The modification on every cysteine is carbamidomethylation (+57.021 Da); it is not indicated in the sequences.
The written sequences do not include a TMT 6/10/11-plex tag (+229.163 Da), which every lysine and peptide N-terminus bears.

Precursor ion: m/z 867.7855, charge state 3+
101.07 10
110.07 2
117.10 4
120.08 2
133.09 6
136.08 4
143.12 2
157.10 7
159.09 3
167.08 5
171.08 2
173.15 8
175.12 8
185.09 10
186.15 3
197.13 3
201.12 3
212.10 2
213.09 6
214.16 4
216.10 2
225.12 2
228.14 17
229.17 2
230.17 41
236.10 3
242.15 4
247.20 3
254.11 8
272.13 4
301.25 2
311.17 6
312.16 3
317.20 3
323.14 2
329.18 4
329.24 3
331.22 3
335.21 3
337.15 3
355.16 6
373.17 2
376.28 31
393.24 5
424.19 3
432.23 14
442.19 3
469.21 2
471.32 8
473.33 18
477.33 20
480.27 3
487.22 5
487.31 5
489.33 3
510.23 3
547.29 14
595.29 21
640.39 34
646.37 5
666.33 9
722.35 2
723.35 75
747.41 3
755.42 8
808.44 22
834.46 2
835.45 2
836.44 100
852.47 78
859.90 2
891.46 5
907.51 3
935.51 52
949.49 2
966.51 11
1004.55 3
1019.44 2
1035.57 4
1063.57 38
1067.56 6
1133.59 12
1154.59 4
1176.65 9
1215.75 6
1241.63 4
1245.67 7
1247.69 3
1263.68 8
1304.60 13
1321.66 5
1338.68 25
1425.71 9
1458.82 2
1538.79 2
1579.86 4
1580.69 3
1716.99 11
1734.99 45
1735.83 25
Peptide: YSDAGIVQISPSSTNPDYTK
Reliability: near certain
Competing matches: none close
Molecular formula: C109[13C]8H183N25[15N]2O39
Error: -1.1 ppm
Matched intensity: 71%
Backbone bonds with an ion: 19 of 19
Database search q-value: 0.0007
Protein match: ABC-type transporter, periplasmic component: HAAT family (livK2, Q0K7B6)
Measured neutral mass: 2600.335 Da
Interpreted peaks: b6 (836.44), y5 (852.47), b5 (723.35), b7 (935.51), cleaved tag (230.17), b8 (1063.57), y3 (640.39), y1 (376.28), y10 (1338.68), a6 (808.44), b3 (595.29), y2 (477.33), internal-VQ (228.14), y6 (966.51), internal-SP (185.09), imm. Q (101.07), b4 (666.33), b9 (1176.65), y11 (1425.71), y4 (755.42), internal-SPS-H2O (254.11), b10 (1263.68), b10-H2O (1245.67), internal-SP-CO (157.10), internal-QIS-H2O (311.17), y7 (1067.56), internal-PD (213.09), internal-SP-H2O (167.08), internal-PSSTN (487.22), b1 (393.24), y10-NH3 (1321.66), internal-QI-CO (214.16), internal-SPS (272.13), internal-QI (242.15), a8 (1035.57), imm. Y (136.08), internal-QIS (329.18), y8 (1154.59), y9 (1241.63), a7 (907.51), internal-IS (201.12), b2 (480.27), y12 (1538.79), y5-NH3 (835.45), internal-PSST (373.17), y5-H2O (834.46), internal-TN (216.10), internal-NP (212.10), y6-NH3 (949.49)

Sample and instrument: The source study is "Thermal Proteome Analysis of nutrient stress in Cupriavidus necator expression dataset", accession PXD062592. Sample species: Cupriavidus necator H16. The sample: strain: H16; material: cells. Enzyme: trypsin. Instrument for these spectra: Q Exactive. Fragments with a clear isotope pattern were recalculated as singly charged ions.